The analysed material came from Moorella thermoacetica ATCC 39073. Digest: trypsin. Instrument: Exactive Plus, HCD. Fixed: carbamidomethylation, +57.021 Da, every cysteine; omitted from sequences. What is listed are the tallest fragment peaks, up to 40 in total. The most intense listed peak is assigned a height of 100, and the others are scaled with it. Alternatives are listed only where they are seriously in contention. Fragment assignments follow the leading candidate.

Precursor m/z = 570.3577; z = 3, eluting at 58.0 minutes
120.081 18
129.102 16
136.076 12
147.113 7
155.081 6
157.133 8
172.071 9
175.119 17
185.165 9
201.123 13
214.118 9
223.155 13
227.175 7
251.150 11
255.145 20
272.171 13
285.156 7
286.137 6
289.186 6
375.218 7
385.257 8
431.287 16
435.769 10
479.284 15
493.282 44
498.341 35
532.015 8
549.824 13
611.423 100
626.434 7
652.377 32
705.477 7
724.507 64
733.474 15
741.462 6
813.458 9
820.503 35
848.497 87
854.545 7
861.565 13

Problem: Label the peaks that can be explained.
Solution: {"y1 +R": 175.12, "y2 +P": 272.17, "y3 +I": 385.26, "y4 +I": 498.34, "y5 +L": 611.42, "y6 +I": 724.51, "y7 +H": 861.57, "y7²⁺": 431.29, "y14³⁺": 532.02, "b6": 652.38, "b7²⁺ +P": 375.22, "b8 +V": 848.50, "b9²⁺ +H": 493.28, "b10²⁺ +I": 549.82, "y2-NH3": 255.15, "a2": 201.12, "a8": 820.50, "internal HI-CO": 223.16, "internal IL": 227.18, "internal HI": 251.15}

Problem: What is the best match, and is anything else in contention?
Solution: DIRPVAPVHILIIPR
Certainty: 0.99